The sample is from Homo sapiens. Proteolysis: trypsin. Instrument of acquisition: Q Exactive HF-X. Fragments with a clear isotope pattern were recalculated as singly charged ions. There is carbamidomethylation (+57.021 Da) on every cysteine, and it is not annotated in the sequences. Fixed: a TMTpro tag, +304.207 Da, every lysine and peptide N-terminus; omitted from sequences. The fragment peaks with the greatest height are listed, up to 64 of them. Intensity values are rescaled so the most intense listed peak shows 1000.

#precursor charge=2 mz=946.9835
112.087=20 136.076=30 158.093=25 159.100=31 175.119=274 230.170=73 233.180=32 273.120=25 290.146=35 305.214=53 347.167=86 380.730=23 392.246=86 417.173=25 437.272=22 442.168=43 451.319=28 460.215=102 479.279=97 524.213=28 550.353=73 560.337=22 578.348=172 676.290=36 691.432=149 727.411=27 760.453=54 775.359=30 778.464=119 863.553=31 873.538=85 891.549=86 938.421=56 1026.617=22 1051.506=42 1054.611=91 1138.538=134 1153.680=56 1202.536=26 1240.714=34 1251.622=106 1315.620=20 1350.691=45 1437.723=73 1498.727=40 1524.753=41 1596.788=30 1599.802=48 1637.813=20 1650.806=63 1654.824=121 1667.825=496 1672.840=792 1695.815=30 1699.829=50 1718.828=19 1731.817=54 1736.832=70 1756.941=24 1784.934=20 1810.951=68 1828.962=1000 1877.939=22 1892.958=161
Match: SSVISIYVSESM(+15.99)DR 99%
Modified residues: oxidation on M12
Elemental formula: C74[13C]7H134N18[15N]2O29S
Monoisotopic mass: 1891.9522 Da
Precursor error: +0.1 ppm
Backbone bonds with an ion: 12 of 13
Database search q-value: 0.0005
Protein: Desmoglein-2 (DSG2, Q14126)
Protein positions: 390-403
Species: Homo sapiens
Peak annotations:
112.087=20 [Imm-R-NH3] 136.076=30 [Imm-Y] 158.093=25 [y1-NH3] 159.100=31 [?] 175.119=274 [y1] 230.170=73 [?] 233.180=32 [?] 273.120=25 [y2-NH3] 290.146=35 [y2] 305.214=53 [cleaved tag] 347.167=86 [?] 380.730=23 [?] 392.246=86 [b1] 417.173=25 [?] 437.272=22 [?] 442.168=43 [?] 451.319=28 [?] 460.215=102 [y4-CH4SO] 479.279=97 [b2] 524.213=28 [y4] 550.353=73 [a3] 560.337=22 [b3-H2O] 578.348=172 [b3] 676.290=36 [y6-CH4SO] 691.432=149 [b4] 727.411=27 [?] 760.453=54 [b5-H2O] 775.359=30 [y7-CH4SO] 778.464=119 [b5] 863.553=31 [a6] 873.538=85 [b6-H2O] 891.549=86 [b6] 938.421=56 [y8-CH4SO] 1026.617=22 [a7] 1051.506=42 [y9-CH4SO] 1054.611=91 [b7] 1138.538=134 [y10-CH4SO] 1153.680=56 [b8] 1202.536=26 [y10] 1240.714=34 [b9] 1251.622=106 [y11-CH4SO] 1315.620=20 [y11] 1350.691=45 [y12-CH4SO] 1437.723=73 [y13-CH4SO] 1498.727=40 [?] 1524.753=41 [?] 1596.788=30 [?] 1599.802=48 [?] 1637.813=20 [?] 1650.806=63 [?] 1654.824=121 [?] 1667.825=496 [?] 1672.840=792 [?] 1695.815=30 [?] 1699.829=50 [?] 1718.828=19 [?] 1731.817=54 [?] 1736.832=70 [?] 1756.941=24 [?] 1784.934=20 [?] 1810.951=68 [?] 1828.962=1000 [?] 1877.939=22 [?] 1892.958=161 [precursor]